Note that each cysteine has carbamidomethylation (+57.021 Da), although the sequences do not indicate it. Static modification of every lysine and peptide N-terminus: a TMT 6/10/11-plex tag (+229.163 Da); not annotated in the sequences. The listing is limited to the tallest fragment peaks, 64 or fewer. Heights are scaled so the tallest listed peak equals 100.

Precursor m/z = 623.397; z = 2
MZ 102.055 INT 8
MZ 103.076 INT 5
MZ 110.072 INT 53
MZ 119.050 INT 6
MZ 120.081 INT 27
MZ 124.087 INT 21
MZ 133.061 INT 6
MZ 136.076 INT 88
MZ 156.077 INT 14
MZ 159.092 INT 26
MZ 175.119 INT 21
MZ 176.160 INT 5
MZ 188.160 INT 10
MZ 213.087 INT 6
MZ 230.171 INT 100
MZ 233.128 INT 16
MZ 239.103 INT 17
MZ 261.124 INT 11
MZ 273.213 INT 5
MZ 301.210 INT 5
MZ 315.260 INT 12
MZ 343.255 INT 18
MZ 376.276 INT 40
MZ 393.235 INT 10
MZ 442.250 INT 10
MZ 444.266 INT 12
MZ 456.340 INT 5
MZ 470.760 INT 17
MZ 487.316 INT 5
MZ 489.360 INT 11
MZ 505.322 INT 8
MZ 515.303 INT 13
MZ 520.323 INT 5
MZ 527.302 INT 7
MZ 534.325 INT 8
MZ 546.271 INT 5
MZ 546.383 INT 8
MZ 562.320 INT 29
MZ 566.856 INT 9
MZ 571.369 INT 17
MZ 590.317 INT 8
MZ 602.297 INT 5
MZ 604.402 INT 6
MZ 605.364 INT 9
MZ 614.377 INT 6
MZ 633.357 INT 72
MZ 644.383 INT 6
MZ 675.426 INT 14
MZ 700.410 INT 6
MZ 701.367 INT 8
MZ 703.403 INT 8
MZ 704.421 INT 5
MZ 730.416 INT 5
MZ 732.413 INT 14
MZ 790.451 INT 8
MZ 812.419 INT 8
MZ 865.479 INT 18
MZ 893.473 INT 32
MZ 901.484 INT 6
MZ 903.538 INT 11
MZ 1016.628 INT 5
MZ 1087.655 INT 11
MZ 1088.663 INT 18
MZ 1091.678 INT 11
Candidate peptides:
1. IIDEGLK: confident
PTMs: only the fixed ones
Explained intensity: 26%
Source protein: Histidine protein methyltransferase 1 homolog (METTL18, O95568)
Residues: 354-360
Protein's organism: Homo sapiens
Measured neutral mass: 1244.779 Da
Marked peaks: y_1+ (376.28) | y_2+ (489.36) | y_3+ (546.38) | y_4+ (675.43) | y_5+ (790.45) | y_6+ (903.54) | b_1+ (343.26) | b_2+ (456.34) | b_3+ (571.37) | b_4+ (700.41) | a_1+ (315.26) | imm E (102.06) | whole tag (230.17)

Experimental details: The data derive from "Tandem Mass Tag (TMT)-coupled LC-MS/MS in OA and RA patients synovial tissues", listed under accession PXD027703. This one is from Homo sapiens. Synovial tissue lysed in SDT buffer (SDS, Tris, DTT), trypsin digestion, TMT labelling, high pH reversed-phase fractionation into fractions, LC-MS/MS on Q Exactive. Sample details: run type: fraction series; material: synovial tissue; mixed groups: rheumatoid arthritis pools and osteoarthritis pools; extract: high pH reversed-phase peptide fraction. Protease: trypsin. Measured on Q Exactive (HCD).